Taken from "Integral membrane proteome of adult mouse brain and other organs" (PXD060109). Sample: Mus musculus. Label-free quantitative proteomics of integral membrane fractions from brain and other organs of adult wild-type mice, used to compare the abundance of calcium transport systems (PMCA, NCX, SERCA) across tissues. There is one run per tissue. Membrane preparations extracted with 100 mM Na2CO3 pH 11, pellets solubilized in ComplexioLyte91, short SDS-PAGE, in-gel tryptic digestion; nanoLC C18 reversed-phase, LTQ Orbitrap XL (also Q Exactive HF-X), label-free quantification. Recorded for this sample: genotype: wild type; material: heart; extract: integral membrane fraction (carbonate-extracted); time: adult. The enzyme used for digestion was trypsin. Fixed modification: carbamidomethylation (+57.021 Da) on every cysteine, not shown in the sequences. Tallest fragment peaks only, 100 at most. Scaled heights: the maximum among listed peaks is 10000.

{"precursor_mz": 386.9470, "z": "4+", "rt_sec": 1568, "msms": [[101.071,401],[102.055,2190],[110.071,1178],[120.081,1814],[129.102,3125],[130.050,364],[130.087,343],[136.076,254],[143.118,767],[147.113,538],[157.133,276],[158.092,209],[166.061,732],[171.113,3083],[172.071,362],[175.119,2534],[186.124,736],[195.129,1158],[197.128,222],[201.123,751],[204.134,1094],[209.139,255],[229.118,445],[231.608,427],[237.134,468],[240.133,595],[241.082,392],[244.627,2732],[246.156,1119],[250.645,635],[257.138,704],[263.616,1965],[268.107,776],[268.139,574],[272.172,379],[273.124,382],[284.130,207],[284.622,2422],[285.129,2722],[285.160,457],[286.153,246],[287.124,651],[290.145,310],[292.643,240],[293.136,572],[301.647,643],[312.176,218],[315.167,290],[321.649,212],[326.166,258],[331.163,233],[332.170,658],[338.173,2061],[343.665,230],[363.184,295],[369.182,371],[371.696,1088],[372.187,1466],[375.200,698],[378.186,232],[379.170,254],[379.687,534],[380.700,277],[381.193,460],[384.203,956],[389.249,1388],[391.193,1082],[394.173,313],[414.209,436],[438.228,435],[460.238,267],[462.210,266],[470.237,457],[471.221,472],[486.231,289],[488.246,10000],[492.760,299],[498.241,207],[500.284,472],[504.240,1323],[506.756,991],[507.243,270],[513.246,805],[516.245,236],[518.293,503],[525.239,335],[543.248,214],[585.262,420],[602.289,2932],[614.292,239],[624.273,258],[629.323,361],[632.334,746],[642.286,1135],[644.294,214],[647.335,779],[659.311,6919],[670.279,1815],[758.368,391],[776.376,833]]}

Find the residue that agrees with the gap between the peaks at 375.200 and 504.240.
They sit 129.040 apart, and that matches glutamate (E) (residue mass 129.043).

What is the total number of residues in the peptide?
Residues: 12.

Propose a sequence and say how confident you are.
- EREQELQKEEAR (0.99)

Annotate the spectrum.
101.071: imm. Q
102.055: a_1
158.092: y_1-NH3
175.119: y_1
246.156: y_2
263.616: b_4-NH3 2+
268.139: b_2-H2O
286.153: b_2
371.696: y_6-H2O 2+
372.187: y_6-NH3 2+
375.200: y_3
380.700: y_6 2+
486.231: y_4-H2O
492.760: y_8-H2O 2+
504.240: y_4
525.239: b_4-H2O
543.248: b_4
632.334: y_5
Probably co-isolated: LGNPTDR, 2+, precursor 386.70. Ions: b_2 171.113, y_2 290.145, y_3 391.193, y_4 488.246, y_5 602.289, y_6 659.311